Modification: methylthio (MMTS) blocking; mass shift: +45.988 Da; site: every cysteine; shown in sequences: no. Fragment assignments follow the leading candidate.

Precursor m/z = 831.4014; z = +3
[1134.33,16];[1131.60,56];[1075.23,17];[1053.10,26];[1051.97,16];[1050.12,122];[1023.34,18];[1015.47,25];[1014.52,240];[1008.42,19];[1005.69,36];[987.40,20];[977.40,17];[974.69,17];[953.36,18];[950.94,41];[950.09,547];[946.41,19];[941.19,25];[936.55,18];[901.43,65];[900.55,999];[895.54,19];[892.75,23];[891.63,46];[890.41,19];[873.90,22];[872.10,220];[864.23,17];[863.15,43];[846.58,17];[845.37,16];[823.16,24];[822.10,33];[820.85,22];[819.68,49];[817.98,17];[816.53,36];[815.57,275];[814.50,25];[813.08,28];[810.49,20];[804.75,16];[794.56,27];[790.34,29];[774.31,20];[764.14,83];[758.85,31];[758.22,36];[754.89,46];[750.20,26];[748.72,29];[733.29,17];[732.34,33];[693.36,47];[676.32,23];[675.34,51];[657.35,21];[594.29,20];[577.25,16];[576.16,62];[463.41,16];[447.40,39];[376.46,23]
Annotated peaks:
| m/z | ion |
|---|---|
| 815.57 | y16++ |
| 872.10 | y17++ |
| 900.55 | y18++ |
| 950.09 | y19++ |
| 1014.52 | y20++ |
| 1050.12 | y21++ |
| 1131.60 | y22++ |
| 594.29 | b5+ |
| 693.36 | b6+ |
| 675.34 | b6-H2O+ |
| 732.34 | b7-H2O+ |
| 676.32 | b6-H2O+ isotope |
| 733.29 | b7-H2O+ isotope |
Possible sequences:
1. ETYAEVGINPADVAYVEAHGTGTK, probability 0.90
Modifications: none | Chemical formula: C109H166N28O39 | Bonds covered: 7 of 23 | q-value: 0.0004 | Order taken from the database: E1-T2, N9-K24

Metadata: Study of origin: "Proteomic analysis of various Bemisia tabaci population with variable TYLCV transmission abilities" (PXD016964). This sample is of Bemisia tabaci origin. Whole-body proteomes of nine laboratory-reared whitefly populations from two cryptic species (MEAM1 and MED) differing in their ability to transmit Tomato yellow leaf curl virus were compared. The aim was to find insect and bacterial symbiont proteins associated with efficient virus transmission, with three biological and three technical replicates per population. The protease used was trypsin. Recorded on LTQ Orbitrap Velos. Expect fragment mass errors of up to 0.5 m/z.